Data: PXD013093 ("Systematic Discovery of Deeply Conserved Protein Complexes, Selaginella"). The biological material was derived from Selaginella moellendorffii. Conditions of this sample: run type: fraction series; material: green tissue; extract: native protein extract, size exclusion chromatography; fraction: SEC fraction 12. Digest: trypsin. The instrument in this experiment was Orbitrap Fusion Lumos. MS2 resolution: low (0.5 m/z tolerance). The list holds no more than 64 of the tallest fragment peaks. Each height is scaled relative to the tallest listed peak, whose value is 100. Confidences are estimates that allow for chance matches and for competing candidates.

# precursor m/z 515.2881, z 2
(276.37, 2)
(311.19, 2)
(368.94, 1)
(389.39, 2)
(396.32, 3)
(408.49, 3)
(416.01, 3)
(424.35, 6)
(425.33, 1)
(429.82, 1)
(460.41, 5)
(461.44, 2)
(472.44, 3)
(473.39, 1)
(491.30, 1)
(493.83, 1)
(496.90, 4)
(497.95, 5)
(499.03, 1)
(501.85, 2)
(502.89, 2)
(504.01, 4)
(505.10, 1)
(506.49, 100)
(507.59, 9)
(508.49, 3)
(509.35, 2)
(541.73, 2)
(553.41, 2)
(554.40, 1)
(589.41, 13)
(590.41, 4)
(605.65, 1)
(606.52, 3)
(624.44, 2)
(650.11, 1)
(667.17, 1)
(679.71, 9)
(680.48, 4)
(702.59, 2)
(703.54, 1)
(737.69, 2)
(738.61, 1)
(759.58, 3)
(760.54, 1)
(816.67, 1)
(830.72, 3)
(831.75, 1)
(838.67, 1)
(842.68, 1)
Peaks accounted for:
| m/z | ion |
|---|---|
| 389.39 | y3 |
| 460.41 | y4 |
| 589.41 | y5 |
| 759.58 | y7 |
| 830.72 | y8 |
| 416.01 | y8^2 |
| 424.35 | b5-NH3 |
| 553.41 | b6-NH3 |
| 624.44 | b7-NH3 |
| 506.49 | precursor-H2O^2 |
| 425.33 | b5-NH3 M+1 |
| 461.44 | y4 M+1 |
| 554.40 | b6-NH3 M+1 |
| 590.41 | y5 M+1 |
| 760.54 | y7 M+1 |
| 831.75 | y8 M+1 |
Best candidate: QAAGLEALTR [very strong, 99%]
Modifications: none; Formula: C43H76N14O15; Theoretical neutral mass: 1028.5615 Da; Error: +0.2 ppm; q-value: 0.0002; Precursor neutral mass: 1028.562 Da